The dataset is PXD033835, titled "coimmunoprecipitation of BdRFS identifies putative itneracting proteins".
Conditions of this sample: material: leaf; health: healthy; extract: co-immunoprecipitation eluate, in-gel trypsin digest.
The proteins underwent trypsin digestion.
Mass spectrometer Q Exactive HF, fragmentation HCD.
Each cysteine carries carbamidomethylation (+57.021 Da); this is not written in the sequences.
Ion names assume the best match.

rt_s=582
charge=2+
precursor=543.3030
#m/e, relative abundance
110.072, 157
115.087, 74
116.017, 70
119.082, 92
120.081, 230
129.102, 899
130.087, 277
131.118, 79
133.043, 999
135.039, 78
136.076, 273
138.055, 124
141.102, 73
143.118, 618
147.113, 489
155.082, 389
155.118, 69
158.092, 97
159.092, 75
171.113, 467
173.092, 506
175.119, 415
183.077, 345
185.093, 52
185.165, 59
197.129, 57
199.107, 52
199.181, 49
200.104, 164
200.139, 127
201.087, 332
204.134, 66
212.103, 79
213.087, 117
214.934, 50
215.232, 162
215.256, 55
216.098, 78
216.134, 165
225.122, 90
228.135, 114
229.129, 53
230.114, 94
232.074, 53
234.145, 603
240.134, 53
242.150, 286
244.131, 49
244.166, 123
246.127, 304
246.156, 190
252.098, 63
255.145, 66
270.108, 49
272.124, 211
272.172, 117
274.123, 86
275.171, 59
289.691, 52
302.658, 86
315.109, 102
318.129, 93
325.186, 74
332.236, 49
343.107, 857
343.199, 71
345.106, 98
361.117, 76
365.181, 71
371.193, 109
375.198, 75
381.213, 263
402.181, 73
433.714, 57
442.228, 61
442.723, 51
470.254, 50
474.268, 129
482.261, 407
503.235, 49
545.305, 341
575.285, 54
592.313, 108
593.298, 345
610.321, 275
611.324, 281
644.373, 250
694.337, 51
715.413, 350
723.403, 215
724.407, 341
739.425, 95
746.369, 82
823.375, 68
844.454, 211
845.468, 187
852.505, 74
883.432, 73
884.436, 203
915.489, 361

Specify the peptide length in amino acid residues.
A total of 11 residues.

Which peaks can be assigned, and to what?
175.119 = y(1); 246.156 = y(2); 375.198 = y(3); 474.268 = y(4); 545.305 = y(5); 644.373 = y(6); 715.413 = y(7); 844.454 = y(8); 915.489 = y(9); 171.113 = b(2); 242.150 = b(3); 371.193 = b(4); 442.228 = b(5); 158.092 = y(1)-NH3; 229.129 = y(2)-NH3; 143.118 = a(2); 343.199 = a(4); 272.124 = int AEA

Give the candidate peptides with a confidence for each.
AVAEAVAVEAR
P(correct): 0.99

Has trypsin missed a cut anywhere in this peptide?
No, none.

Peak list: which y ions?
y1, y2, y3, y4, y5, y6, y7, y8 and y9.